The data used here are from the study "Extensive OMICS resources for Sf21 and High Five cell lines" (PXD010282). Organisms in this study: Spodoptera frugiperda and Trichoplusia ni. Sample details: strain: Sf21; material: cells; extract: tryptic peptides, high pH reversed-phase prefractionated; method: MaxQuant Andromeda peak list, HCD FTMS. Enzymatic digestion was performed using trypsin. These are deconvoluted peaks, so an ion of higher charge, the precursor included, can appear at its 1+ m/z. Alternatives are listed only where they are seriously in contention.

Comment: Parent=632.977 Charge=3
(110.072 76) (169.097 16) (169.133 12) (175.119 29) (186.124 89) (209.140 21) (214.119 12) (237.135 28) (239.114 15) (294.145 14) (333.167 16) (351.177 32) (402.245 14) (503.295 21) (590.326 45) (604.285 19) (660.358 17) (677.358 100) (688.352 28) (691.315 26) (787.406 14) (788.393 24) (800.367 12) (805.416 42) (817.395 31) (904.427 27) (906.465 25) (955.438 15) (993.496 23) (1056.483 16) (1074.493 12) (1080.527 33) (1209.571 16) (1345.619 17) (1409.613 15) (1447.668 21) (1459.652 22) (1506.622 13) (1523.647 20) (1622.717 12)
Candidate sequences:
- NVHVTHESSTQSSTLNR	99%
Chemical formula: C76H125N27O30; Monoisotopic mass: 1895.9086 Da; Bond coverage: 13 of 16; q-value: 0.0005; Observed mass: 1895.909 Da
Labelled peaks: 677.358 [y6], 186.124 [a2], 110.072 [imm. H], 590.326 [y5], 805.416 [y7], 1080.527 [y10], 351.177 [b3], 817.395 [b7], 175.119 [y1], 237.135 [internal-VH], 688.352 [b6], 904.427 [b8], 906.465 [y8], 788.393 [y7-NH3], 993.496 [y9], 1447.668 [y13], 209.140 [internal-VH-CO], 503.295 [y4], 660.358 [a6], 1209.571 [y11], 333.167 [b3-H2O], 239.114 [internal-TH], 787.406 [y7-H2O], 402.245 [y3], 800.367 [b7-NH3], 214.119 [b2], 1074.493 [b10-H2O]